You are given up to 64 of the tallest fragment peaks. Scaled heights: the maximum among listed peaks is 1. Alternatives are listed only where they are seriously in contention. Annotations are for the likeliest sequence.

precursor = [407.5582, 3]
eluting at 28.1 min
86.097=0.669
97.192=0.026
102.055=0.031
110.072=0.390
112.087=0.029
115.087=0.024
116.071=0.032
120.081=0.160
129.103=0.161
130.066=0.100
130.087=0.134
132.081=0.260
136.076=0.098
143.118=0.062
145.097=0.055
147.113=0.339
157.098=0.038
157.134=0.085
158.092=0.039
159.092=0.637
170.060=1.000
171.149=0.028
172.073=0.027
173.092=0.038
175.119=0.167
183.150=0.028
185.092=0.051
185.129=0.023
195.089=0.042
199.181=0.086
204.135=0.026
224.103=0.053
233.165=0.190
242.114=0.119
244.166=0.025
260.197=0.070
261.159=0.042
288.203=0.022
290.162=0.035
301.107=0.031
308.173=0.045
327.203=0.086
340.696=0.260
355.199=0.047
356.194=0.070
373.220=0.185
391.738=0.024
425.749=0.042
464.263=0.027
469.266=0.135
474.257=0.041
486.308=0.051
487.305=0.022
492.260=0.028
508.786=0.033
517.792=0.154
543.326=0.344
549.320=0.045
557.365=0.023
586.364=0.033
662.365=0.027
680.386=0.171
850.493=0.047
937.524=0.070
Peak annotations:
175.119: y1 +R
373.220: y3 +PT
486.308: y4 +L
543.326: y5 +G
680.386: y6 +H
340.696: y6++
850.493: y8 +GL
425.749: y8++
937.524: y9 +S
469.266: y9++
517.792: y10++ +P
158.092: y1-NH3
356.194: y3-NH3
508.786: y10-H2O++
157.098: int. PS-CO
185.092: int. PS
195.089: int. HG
224.103: int. PSG-H2O
242.114: int. PSG
308.173: int. GLH
355.199: int. PSGL
492.260: int. PSGLH
86.097: immonium L/I
110.072: immonium H
112.087: immonium R-NH3
159.092: immonium W
ID: WPSGLHGLPTR 0.99
PTMs: none
Elemental formula: C56H85N17O14
Monoisotopic mass: 1219.6462 Da
Share of listed intensity explained: 52%
Protein match: Fatty acid synthase (FAS2, A0A7H1RHJ8)
Observed mass: 1219.653 Da

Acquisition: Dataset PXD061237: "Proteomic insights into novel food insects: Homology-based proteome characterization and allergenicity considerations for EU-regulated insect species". The sample: material: dried whole insect powder. Digestion: trypsin. Measured on Q Exactive HF.